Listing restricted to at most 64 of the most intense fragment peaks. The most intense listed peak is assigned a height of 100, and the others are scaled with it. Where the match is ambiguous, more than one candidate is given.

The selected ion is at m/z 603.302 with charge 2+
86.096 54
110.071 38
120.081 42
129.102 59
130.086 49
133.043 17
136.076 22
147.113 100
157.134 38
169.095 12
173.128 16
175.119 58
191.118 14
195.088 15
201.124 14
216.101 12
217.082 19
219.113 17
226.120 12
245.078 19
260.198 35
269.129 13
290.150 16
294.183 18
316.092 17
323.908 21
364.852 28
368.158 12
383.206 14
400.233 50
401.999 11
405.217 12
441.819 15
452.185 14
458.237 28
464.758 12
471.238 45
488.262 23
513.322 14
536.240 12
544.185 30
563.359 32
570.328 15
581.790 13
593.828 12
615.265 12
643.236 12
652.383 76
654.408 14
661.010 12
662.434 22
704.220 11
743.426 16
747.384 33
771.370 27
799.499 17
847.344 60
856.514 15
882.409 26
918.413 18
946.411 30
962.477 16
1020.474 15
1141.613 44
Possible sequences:
* DSM(ox)GHVGFVIK (0.99)
Chemical formula: C53H84N14O16S
Monoisotopic mass: 1204.5910 Da
Explained intensity: 38%
Source protein: Syntenin-2 (SDCBP2, Q9H190)
Location: 198-208
Measured neutral mass: 1204.589 Da
Residues the ladder does not order: D1-M3, G4-H5, G7-F8
Identified fragments:
- immonium L/I, 86.096
- immonium H, 110.071
- immonium F, 120.081
- y1-H2O, 129.102
- y1-NH3, 130.086
- y1, 147.113
- y2, 260.198
- b5, 544.185
- y5, 563.359
- y6, 662.434
- b8, 847.344
- y8, 856.514
- b9-CH4SO, 882.409
- a9, 918.413
- b9, 946.411

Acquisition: The sample comes from Homo sapiens. The sample: strain: HEK293T; material: cells; treatment: insulin; dose: 100 nM; time: 30 min; extract: anti-FLAG immunoprecipitation. Protease for the digest: trypsin. Note that the instrument was Orbitrap Fusion Lumos. The peak lists were processed by MaxQuant, which moves fragments of known charge to their 1+ m/z.